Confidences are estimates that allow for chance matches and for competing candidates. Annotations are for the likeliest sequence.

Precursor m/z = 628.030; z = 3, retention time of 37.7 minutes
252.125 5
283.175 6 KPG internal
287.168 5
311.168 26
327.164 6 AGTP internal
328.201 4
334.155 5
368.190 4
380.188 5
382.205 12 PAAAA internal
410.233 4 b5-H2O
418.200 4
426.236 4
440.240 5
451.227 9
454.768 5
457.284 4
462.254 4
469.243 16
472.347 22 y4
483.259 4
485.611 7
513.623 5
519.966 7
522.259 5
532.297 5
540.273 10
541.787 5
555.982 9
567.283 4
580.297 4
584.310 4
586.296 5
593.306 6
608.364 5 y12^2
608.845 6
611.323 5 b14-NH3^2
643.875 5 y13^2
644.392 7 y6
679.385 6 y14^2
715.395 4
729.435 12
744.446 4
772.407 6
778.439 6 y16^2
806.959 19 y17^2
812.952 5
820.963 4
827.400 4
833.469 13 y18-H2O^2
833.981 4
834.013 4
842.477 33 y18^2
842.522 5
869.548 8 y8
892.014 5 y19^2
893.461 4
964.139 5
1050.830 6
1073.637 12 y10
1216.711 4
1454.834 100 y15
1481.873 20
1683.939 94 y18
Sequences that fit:
#1 VVAGTPAAAAGFKPGDVILK	99%
Modified residues: none | Monoisotopic mass: 1881.0724 Da | Matched intensity: 57% | Observed mass: 1881.068 Da | Order not shown by the fragments: G11-F12, K13-P14, G15-D16, V17-K20

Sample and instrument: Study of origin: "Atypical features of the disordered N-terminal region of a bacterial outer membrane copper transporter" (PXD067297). The specimen is from Caulobacter vibrioides NA1000. Sample conditions: strain: NA1000; medium: PYE. Proteolysis was carried out with trypsin. The instrument in this experiment was timsTOF Pro.